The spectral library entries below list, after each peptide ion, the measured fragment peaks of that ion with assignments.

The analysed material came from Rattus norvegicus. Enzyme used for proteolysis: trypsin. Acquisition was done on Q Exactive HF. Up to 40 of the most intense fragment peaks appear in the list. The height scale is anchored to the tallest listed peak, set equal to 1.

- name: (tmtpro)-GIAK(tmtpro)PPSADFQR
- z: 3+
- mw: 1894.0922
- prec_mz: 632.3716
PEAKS
peak(1737.972, 1.00)
peak(1733.959, 0.82)
peak(1895.097, 0.79) (precursor)
peak(917.447, 0.74) (y8)
peak(450.246, 0.37) (y3)
peak(1574.826, 0.37)
peak(978.659, 0.27) (b4)
peak(1672.861, 0.25)
peak(1580.852, 0.24)
peak(1829.988, 0.23)
peak(1445.860, 0.19) (b9)
peak(1572.831, 0.19)
peak(1583.856, 0.19)
peak(1582.855, 0.17)
peak(818.522, 0.16)
peak(175.119, 0.15) (y1)
peak(1668.848, 0.15)
peak(900.420, 0.12) (y8-NH3)
peak(822.535, 0.12)
peak(820.394, 0.10) (y7)
peak(1562.830, 0.10)
peak(1420.787, 0.10) (y10)
peak(305.214, 0.09) (whole tag)
peak(230.170, 0.09)
peak(546.357, 0.09) (b3)
peak(1716.934, 0.08)
peak(1516.743, 0.08)
peak(475.320, 0.08) (b2)
peak(1764.963, 0.08)
peak(1556.800, 0.07)
peak(1349.748, 0.07) (y9)
peak(1365.752, 0.07)
peak(388.288, 0.07)
peak(1284.721, 0.06)
peak(821.533, 0.06)
peak(1720.954, 0.06)
peak(362.236, 0.06) (b1)
peak(233.180, 0.06)
peak(1578.846, 0.06)
peak(1502.791, 0.06)
$$$$
How sure: 99%

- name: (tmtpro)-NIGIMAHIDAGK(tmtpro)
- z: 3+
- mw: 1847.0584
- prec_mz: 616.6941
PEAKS
peak(110.071, 1.00) (imm. H)
peak(702.447, 0.33) (b4)
peak(904.525, 0.28) (b6)
peak(323.225, 0.27)
peak(589.363, 0.24) (b3)
peak(833.488, 0.22) (b5)
peak(451.320, 0.22) (y1)
peak(305.214, 0.19) (whole tag)
peak(694.406, 0.19) (y4)
peak(120.081, 0.15)
peak(418.299, 0.13)
peak(807.491, 0.12) (y5)
peak(1072.610, 0.12)
peak(230.170, 0.11)
peak(717.351, 0.10)
peak(136.076, 0.09)
peak(388.288, 0.09)
peak(508.341, 0.09) (y2)
peak(579.379, 0.08) (y3)
peak(1075.624, 0.08)
peak(546.357, 0.08)
peak(2094.220, 0.08)
peak(175.119, 0.07)
peak(440.283, 0.07)
peak(419.258, 0.07) (b1)
peak(233.180, 0.07)
peak(159.092, 0.07)
peak(635.405, 0.07)
peak(643.411, 0.06)
peak(348.257, 0.06)
peak(487.262, 0.06)
peak(499.295, 0.06) (y7-H2O^2+)
peak(506.312, 0.06)
peak(538.353, 0.06)
peak(1849.055, 0.06)
peak(532.342, 0.05) (b2)
peak(1401.795, 0.05)
peak(674.453, 0.05) (a4)
peak(972.603, 0.05)
peak(250.149, 0.05)
$$$$
How sure: 99%

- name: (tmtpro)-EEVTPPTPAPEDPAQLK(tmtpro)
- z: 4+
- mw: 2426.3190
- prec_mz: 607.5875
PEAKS
peak(1820.008, 1.00)
peak(1658.871, 0.77)
peak(1662.885, 0.66)
peak(1102.686, 0.62)
peak(451.320, 0.43) (y1)
peak(763.416, 0.38) (b4)
peak(1215.771, 0.31)
peak(805.373, 0.29)
peak(564.404, 0.24) (y2)
peak(110.071, 0.21)
peak(1328.855, 0.20)
peak(662.369, 0.18) (b3)
peak(965.628, 0.17)
peak(1504.758, 0.16)
peak(342.130, 0.15) (int(PED))
peak(1074.693, 0.14)
peak(563.300, 0.14) (b2)
peak(323.225, 0.12)
peak(745.407, 0.12) (b4-H2O)
peak(1689.873, 0.12)
peak(1507.766, 0.11)
peak(1819.822, 0.11)
peak(1187.777, 0.10)
peak(296.157, 0.10)
peak(305.215, 0.09) (whole tag)
peak(169.134, 0.09)
peak(1644.866, 0.09)
peak(1497.739, 0.08)
peak(1499.738, 0.08)
peak(120.081, 0.08)
peak(175.119, 0.07)
peak(510.219, 0.07) (int(PAPED))
peak(440.283, 0.07)
peak(692.464, 0.07) (y3)
peak(860.553, 0.07) (y5)
peak(197.129, 0.07)
peak(719.387, 0.07)
peak(2269.271, 0.06)
peak(1057.479, 0.06)
peak(1201.676, 0.06) (y8)
$$$$
How sure: 99%

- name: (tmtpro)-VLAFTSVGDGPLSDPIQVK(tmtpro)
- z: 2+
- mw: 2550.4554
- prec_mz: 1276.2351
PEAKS
peak(888.583, 1.00) (y5)
peak(404.283, 0.40) (b1)
peak(1004.610, 0.40) (b7-H2O)
peak(451.320, 0.40) (y1)
peak(588.404, 0.39) (b3)
peak(1194.668, 0.37) (b9)
peak(2551.464, 0.34) (precursor)
peak(678.447, 0.32) (y3)
peak(735.472, 0.31) (b4)
peak(517.367, 0.30) (b2)
peak(1357.801, 0.28) (y10)
peak(836.520, 0.25) (b5)
peak(550.388, 0.23) (y2)
peak(923.552, 0.22) (b6)
peak(1663.886, 0.19) (b14)
peak(1529.849, 0.18) (y12)
peak(905.541, 0.16) (b6-H2O)
peak(1022.620, 0.16) (b7)
peak(1090.643, 0.13) (y7)
peak(1251.691, 0.12) (b10)
peak(376.288, 0.11) (a1)
peak(305.214, 0.09) (whole tag)
peak(1079.643, 0.08) (b8)
peak(1300.782, 0.08) (y9)
peak(661.420, 0.08) (y3-NH3)
peak(2533.449, 0.07)
peak(1461.827, 0.06) (b12)
peak(707.478, 0.06) (a4)
peak(230.170, 0.06)
peak(871.558, 0.05) (y5-NH3)
peak(339.203, 0.05) (int(PIQ))
peak(233.180, 0.05)
peak(994.626, 0.04) (a7)
peak(1715.948, 0.04) (y14)
peak(791.531, 0.04) (y4)
peak(732.462, 0.04)
peak(1472.827, 0.04) (y11)
peak(1200.677, 0.04)
peak(728.447, 0.04)
peak(818.510, 0.03) (b5-H2O)
$$$$
How sure: 99%

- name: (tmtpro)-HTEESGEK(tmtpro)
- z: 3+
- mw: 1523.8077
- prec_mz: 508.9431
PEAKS
peak(442.273, 1.00) (b1)
peak(451.319, 0.95) (y1)
peak(672.363, 0.94) (b3)
peak(543.320, 0.77) (b2)
peak(724.417, 0.75) (y4)
peak(525.310, 0.72) (b2-H2O)
peak(637.384, 0.70) (y3)
peak(221.640, 0.52) (b1^2+)
peak(327.680, 0.41) (b3-H2O^2+)
peak(801.406, 0.38) (b4)
peak(110.071, 0.35) (imm. H)
peak(853.457, 0.33) (y5)
peak(628.337, 0.30)
peak(414.278, 0.29) (a1)
peak(207.643, 0.28)
peak(305.215, 0.28) (whole tag)
peak(392.201, 0.26) (b4-H2O^2+)
peak(580.363, 0.26) (y2)
peak(313.683, 0.18)
peak(230.170, 0.17)
peak(231.097, 0.14) (int(TE))
peak(322.687, 0.13)
peak(158.964, 0.13)
peak(435.719, 0.12) (b5-H2O^2+)
peak(502.938, 0.12) (precursor-H2O^3+)
peak(249.162, 0.12)
peak(444.722, 0.12) (b5^2+)
peak(203.102, 0.11) (int(TE-CO))
peak(376.251, 0.11)
peak(323.225, 0.10)
peak(250.150, 0.10)
peak(367.125, 0.10)
peak(352.716, 0.10)
peak(194.647, 0.09)
peak(839.832, 0.09)
peak(706.407, 0.09) (y4-H2O)
peak(253.894, 0.09)
peak(233.180, 0.08)
peak(664.831, 0.08)
peak(1092.606, 0.08)
$$$$
How sure: 99%